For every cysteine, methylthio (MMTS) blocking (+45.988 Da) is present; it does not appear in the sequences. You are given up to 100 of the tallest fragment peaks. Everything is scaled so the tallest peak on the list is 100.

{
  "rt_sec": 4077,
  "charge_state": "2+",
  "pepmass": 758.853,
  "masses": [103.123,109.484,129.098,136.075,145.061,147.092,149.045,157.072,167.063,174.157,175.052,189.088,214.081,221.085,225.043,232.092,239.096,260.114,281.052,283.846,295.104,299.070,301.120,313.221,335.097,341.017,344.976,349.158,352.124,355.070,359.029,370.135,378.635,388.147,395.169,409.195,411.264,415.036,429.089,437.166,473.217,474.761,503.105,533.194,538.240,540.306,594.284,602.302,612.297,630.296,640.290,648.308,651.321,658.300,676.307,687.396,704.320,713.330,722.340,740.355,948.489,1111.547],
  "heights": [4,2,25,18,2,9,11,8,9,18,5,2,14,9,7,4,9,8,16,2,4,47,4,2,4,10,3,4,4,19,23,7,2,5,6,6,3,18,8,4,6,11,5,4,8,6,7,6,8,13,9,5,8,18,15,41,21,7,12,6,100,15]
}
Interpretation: SSGSSYPSLLQ[+0.9840]CLK - 90%
Molecular formula: C64H105N15O23S2; Explained intensity: 26%; Protein match: Trypsin (P00761); Location: 134-147; Species: Sus scrofa; Neutral mass: 1515.691 Da; Residues the ladder does not order: S1-G3, P7-L9, C12-K14
Ion assignments: 409.20 y3+ +CLK, 538.24 y4+ +Q[+0.9840], 651.32 y5+ +L, 948.49 y8+ +PSL, 1111.55 y9+ +Y, 232.09 b3+ +SSG, 214.08 b3-H2O+, 388.15 b5-H2O+, 540.31 internal PSLLQ[+0.9840], 136.08 imm(Y)

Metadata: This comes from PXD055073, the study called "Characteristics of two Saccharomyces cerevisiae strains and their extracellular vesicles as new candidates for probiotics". Organism of origin: Saccharomyces cerevisiae. Sample details: material: extracellular vesicles. The proteins were cleaved with trypsin. These spectra were measured on Q Exactive.